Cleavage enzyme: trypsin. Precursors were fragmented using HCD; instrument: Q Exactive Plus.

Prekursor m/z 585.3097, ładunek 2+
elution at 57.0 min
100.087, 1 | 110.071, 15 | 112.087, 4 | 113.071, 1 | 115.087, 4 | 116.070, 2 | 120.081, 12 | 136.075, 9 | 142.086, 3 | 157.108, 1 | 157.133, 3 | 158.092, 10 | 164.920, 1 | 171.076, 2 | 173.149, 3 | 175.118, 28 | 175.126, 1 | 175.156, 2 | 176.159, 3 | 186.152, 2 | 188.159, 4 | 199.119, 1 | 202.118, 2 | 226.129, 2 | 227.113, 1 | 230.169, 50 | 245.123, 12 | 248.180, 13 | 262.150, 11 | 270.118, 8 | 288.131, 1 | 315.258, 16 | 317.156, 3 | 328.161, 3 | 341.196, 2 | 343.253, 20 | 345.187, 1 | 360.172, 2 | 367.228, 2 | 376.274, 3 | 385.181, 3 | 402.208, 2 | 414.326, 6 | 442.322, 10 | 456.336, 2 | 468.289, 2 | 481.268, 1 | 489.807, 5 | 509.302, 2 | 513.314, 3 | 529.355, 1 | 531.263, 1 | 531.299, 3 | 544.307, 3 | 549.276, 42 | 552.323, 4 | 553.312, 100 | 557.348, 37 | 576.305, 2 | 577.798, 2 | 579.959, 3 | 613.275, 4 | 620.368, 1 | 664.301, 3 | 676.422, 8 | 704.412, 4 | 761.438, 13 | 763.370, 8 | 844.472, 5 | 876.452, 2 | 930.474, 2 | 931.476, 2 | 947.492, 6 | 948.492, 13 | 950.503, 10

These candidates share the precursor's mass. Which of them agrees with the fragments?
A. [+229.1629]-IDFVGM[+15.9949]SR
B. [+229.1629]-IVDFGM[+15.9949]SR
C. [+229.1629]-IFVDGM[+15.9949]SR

Best fit: B
Match counts for b and y ions: 5 for A, 8 for B and 5 for C.

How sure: 99%
Assigned peaks:
mz,ion
112.087,imm(R-NH3)
120.081,imm(F)
157.108,y1-H2O
158.092,y1-NH3
175.118,y1
230.169,intact tag
245.123,y2-NH3
262.150,y2
315.258,a1
343.253,b1
345.187,y3-CH4SO
402.208,y4-CH4SO
414.326,a2
442.322,b2
529.355,a3
549.276,y5-CH4SO
553.312,precursor-CH4SO 2+
557.348,b3
576.305,precursor-H2O 2+
613.275,y5
664.301,y6-CH4SO
676.422,a4
704.412,b4
761.438,b5
763.370,y7-CH4SO
844.472,b6-CH4SO